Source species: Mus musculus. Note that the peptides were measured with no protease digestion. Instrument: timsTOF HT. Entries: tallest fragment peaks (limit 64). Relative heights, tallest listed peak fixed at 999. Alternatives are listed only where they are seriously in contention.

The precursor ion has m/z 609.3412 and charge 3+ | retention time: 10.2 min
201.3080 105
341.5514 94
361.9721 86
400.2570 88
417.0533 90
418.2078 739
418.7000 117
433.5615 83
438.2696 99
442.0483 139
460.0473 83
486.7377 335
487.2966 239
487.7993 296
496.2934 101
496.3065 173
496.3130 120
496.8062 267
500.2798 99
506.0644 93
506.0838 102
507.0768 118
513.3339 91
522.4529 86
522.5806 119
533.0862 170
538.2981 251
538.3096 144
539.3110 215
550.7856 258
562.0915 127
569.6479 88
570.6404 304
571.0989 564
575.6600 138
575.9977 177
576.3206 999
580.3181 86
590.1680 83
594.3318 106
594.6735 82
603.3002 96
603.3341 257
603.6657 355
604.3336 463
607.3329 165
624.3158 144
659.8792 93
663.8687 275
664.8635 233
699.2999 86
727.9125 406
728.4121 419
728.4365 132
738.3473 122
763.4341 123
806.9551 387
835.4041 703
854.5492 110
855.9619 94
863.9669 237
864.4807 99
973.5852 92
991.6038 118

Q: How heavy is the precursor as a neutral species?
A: 1825.002 Da, found by subtracting 1.00728 from the m/z and multiplying the difference by 3.

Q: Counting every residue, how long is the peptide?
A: It has 16 residues.

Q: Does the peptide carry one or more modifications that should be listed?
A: No, none to report.

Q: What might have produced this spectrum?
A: VNSAKIIKHPNFNSRT, probability 0.99

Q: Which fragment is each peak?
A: {"624.3158": "y5", "738.3473": "y6", "835.4041": "y7", "418.2078": "y7++", "486.7377": "y8++", "550.7856": "y9++", "607.3329": "y10++", "663.8687": "y11++", "727.9125": "y12++", "763.4341": "y13++", "806.9551": "y14++", "863.9669": "y15++", "576.3206": "y15+++", "500.2798": "b5", "854.5492": "b8", "991.6038": "b9", "496.3065": "b9++", "973.5852": "b9-H2O", "487.2966": "b9-H2O++", "487.7993": "b9-NH3++", "603.3341": "precursor-H2O+++", "603.6657": "precursor-NH3+++", "400.2570": "internal SAKI", "728.4121": "y12++ 13C"}